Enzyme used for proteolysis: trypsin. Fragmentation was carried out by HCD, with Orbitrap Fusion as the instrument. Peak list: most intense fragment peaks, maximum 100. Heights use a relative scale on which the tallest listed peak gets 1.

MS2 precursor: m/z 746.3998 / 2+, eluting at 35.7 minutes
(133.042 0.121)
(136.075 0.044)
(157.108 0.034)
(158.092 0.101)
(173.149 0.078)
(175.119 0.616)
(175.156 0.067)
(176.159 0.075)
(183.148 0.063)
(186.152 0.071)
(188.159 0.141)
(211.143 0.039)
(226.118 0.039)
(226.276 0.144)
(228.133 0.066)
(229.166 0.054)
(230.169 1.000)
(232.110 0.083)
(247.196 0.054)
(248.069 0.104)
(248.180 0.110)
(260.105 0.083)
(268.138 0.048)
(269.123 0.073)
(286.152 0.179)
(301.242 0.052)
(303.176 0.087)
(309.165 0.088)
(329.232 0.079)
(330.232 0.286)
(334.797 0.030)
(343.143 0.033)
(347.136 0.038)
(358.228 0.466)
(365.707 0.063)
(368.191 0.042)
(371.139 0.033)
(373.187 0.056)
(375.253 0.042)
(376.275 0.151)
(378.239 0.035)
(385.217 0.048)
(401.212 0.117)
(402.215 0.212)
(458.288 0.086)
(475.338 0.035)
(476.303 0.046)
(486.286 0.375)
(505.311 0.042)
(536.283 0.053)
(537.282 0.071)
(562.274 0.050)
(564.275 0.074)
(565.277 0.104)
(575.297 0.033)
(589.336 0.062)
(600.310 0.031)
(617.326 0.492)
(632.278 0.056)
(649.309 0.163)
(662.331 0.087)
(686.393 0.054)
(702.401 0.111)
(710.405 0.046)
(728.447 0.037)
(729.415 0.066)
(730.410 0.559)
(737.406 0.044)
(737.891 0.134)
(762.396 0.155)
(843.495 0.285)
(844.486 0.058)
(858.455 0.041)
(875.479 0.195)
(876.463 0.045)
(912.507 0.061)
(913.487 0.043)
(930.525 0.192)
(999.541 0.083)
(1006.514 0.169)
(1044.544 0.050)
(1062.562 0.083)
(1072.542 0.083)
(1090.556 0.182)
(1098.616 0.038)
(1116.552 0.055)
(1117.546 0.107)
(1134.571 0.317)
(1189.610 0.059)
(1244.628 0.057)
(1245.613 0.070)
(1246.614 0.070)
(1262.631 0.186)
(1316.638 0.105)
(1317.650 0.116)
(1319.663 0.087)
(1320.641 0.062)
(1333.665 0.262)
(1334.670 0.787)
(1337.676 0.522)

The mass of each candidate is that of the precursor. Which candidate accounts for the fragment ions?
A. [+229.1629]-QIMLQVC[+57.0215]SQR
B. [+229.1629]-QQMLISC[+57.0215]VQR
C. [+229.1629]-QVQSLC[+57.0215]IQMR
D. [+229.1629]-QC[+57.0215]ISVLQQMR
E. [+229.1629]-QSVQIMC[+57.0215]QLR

Choose B, [+229.1629]-QQMLISC[+57.0215]VQR. Tally of matched b and y ions: 7 for A, 15 for B, 3 for C, 5 for D and 3 for E.

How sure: 0.99
Interpreted peaks: 133.042 [immonium C(cam)], 157.108 [y1-18], 158.092 [y1-17], 175.119 [y1], 228.133 [internal-VQ], 230.169 [cleaved tag], 232.110 [internal-QM-28], 248.069 [internal-SC[+57.0215]], 260.105 [internal-QM], 286.152 [y2-17], 303.176 [y2], 330.232 [a1], 347.136 [internal-SC[+57.0215]V], 358.228 [b1], 373.187 [y6-17^2+], 385.217 [y3-17], 458.288 [a2], 486.286 [b2], 562.274 [y4], 589.336 [a3], 617.326 [b3], 632.278 [y5-17], 649.309 [y5], 730.410 [b4], 737.891 [precursor-17^2+], 762.396 [y6], 843.495 [b5], 858.455 [y7-17], 875.479 [y7], 912.507 [b6-18], 930.525 [b6], 1006.514 [y8], 1062.562 [a7], 1072.542 [b7-18], 1090.556 [b7], 1117.546 [y9-17], 1134.571 [y9]